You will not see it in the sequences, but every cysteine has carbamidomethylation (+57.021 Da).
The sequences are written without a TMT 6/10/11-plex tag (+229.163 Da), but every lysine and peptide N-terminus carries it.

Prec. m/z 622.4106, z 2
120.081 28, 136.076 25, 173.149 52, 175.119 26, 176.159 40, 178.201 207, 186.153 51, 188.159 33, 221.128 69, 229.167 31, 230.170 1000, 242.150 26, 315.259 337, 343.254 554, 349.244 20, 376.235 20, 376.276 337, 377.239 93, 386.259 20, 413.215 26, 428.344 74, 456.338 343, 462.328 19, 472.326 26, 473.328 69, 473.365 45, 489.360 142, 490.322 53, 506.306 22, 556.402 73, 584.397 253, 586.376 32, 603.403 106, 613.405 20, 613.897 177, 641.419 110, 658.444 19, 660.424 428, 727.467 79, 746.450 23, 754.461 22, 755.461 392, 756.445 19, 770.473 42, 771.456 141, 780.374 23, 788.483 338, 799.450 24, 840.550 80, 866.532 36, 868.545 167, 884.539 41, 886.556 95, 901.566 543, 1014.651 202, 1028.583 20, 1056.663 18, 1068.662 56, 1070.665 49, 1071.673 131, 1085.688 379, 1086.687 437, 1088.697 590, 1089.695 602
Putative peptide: LLQGNLK
Assignment confidence: almost certain
Elemental formula: C51[13C]8H104N12[15N]2O14 | Calculated mass: 1242.8066 Da | Precursor mass error: +0.1 ppm | Protein match: Cysteine dioxygenase type 1 (Cdo1, P60334) | Location: 97-103 | Taxon: Mus musculus | Measured neutral mass: 1242.807 Da
Peak identities: cleaved tag 230.170 | internal LQ 242.150 | a1 315.259 | b1 343.254 | y1 376.276 | internal LQGN 413.215 | a2 428.344 | b2 456.338 | y2 489.360 | a3 556.402 | b3 584.397 | y3-NH3 586.376 | y3 603.403 | parent-H2O++ 613.405 | parent-NH3++ 613.897 | b4 641.419 | y4 660.424 | a5 727.467 | b5 755.461 | y5-NH3 771.456 | y5 788.483 | a6 840.550 | b6 868.545 | y6-NH3 884.539 | y6 901.566

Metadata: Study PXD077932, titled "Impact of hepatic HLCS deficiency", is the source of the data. The biological source of the sample is Mus musculus. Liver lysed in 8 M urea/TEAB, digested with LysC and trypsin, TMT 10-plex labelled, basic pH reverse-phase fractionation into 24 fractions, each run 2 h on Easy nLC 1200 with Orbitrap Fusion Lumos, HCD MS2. Enzyme used for proteolysis: trypsin. For these measurements the instrument was Orbitrap Fusion Lumos and fragmentation was done by HCD.